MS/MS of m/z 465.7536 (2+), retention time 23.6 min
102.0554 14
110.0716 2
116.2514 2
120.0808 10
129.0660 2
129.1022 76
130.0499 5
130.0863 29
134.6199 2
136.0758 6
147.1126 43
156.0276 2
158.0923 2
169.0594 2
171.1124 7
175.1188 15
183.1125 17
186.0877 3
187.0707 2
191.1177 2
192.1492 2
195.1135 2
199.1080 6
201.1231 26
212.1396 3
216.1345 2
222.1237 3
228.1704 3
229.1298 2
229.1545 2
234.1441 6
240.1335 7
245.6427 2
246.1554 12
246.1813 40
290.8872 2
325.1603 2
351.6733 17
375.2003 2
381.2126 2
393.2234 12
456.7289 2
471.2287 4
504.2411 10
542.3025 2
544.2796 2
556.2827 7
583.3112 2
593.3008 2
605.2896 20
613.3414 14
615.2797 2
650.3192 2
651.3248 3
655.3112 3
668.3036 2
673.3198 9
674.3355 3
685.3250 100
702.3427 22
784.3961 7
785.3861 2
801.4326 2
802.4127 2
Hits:
* [Acetyl]-SGQRVDVK - strong
Mods: acetylation on the N-terminus
Formula: C38H67N13O14
Precursor error: -0.4 ppm
Cleavages seen: 5 of 7
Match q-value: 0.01
Source protein: Ras-related protein Rab-24 (RAB24, Q969Q5)
Annotation:
- a1+, 102.0554
- y1-H2O+, 129.1022
- b1+, 130.0499
- y1-NH3+, 130.0863
- y1+, 147.1126
- int(GQ-CO), 158.0923
- b2-H2O+, 169.0594
- int(GQ), 186.0877
- b2+, 187.0707
- y2-H2O+, 228.1704
- y2-NH3+, 229.1545
- y2+, 246.1813
- b4+, 471.2287
- b6-NH3+, 668.3036
- b6+, 685.3250
- b7+, 784.3961

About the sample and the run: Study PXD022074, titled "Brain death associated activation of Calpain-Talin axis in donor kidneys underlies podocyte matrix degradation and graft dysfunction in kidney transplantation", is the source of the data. Sample organism: Homo sapiens. Digestion protease: trypsin. The instrument was Q Exactive HF.